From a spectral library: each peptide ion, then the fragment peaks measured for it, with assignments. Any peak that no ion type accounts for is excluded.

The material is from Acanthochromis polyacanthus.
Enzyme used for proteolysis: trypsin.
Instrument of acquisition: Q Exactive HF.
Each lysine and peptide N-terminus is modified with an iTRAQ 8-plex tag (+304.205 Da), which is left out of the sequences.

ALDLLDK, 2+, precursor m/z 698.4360
305.2101(415) "whole tag"
348.2524(89) "a1"
376.2478(899) "b1"
451.3163(1000) "y1"
461.3417(73) "a2"
489.3321(270) "b2"
566.3422(202) "y2"
604.3586(752) "b3"
679.4290(125) "y3"
717.4433(304) "b4"
792.5119(163) "y4"
830.5269(183) "b5"
907.5402(111) "y5"
945.5552(338) "b6"
1020.6204(132) "y6"
Match confidence: 98%

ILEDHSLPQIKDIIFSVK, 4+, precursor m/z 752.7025
101.0714(105) "imm. Q"
102.0554(110) "imm. E"
110.0716(1000) "imm. H"
305.2098(303) "whole tag"
310.2125(93) "y3-H2O²⁺"
418.2944(324) "b1"
451.3149(623) "y1"
456.7573(165) "b5²⁺"
491.2690(341) "b6-H2O²⁺"
500.2707(243) "b6²⁺"
531.3769(85) "b2"
547.8075(80) "b7-H2O²⁺"
550.3868(144) "y2"
637.4167(173) "y3"
660.4245(118) "b3"
661.4172(71) "IKD internal"
775.4484(378) "b4"
784.4828(262) "y4"
886.5247(146) "PQIKD internal"
897.5723(117) "y5"
948.5998(100) "y11²⁺"
999.5783(123) "b12²⁺"
1112.6428(103) "b7"
Match confidence: 99%

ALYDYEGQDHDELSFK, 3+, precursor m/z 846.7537
110.0714(864) "imm. H"
136.0754(416) "imm. Y"
305.2094(703) "whole tag"
376.2462(857) "b1"
451.3150(1000) "y1"
461.3323(91) "a2"
489.3307(369) "b2"
598.3850(221) "y2"
652.3967(190) "b3"
685.4152(481) "y3"
767.4191(564) "b4"
798.5046(215) "y4"
806.3683(170) "b11²⁺"
870.8777(127) "b12²⁺"
927.5507(224) "y5"
930.4844(152) "b5"
1042.5786(218) "y6"
1059.5356(129) "b6"
1244.6046(91) "b8"
1359.6354(182) "b9"
Match confidence: 99%